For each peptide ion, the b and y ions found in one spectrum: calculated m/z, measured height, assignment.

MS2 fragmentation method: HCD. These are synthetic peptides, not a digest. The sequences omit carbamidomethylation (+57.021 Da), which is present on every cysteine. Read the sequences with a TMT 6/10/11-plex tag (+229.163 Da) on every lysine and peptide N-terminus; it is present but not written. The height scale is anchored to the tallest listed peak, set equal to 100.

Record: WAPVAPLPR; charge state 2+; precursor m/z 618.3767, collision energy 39
- 175.12 = 22 = y1
- 272.17 = 26 = y2
- 416.25 = 85 = b1
- 482.31 = 20 = y4
- 487.29 = 78 = b2
- 553.35 = 13 = y5
- 584.34 = 5 = b3
- 652.41 = 5 = y6
- 683.41 = 35 = b4
- 749.47 = 100 = y7
- 754.44 = 86 = b5
- 820.50 = 71 = y8
- 851.50 = 7 = b6
- 964.58 = 18 = b7

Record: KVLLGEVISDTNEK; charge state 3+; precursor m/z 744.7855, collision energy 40
- 294.22 = 8 = b1++
- 343.75 = 16 = b2++
- 376.28 = 23 = y1
- 400.29 = 31 = b3++
- 456.84 = 16 = b4++
- 485.35 = 25 = b5++
- 505.32 = 12 = y2
- 549.87 = 100 = b6++
- 587.43 = 10 = b1
- 599.40 = 31 = b7++
- 619.36 = 12 = y3
- 655.94 = 4 = b8++
- 686.50 = 7 = b2
- 720.41 = 21 = y4
- 756.97 = 6 = b10++
- 799.58 = 9 = b3
- 835.44 = 10 = y5
- 912.66 = 7 = b4
- 922.47 = 29 = y6
- 969.69 = 6 = b5
- 1035.55 = 13 = y7
- 1098.73 = 23 = b6
- 1134.62 = 3 = y8
- 1197.80 = 7 = b7
- 1263.66 = 1 = y9
- 1310.88 = 1 = b8
- 1320.68 = 4 = y10
- 1433.77 = 2 = y11

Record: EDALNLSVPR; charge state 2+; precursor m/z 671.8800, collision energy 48
- 175.12 = 34 = y1
- 272.17 = 25 = y2
- 359.21 = 16 = b1
- 371.24 = 2 = y3
- 474.24 = 100 = b2
- 545.28 = 63 = b3
- 571.36 = 2 = y5
- 658.36 = 29 = b4
- 685.40 = 1 = y6
- 772.40 = 30 = b5
- 869.52 = 3 = y8
- 885.49 = 2 = b6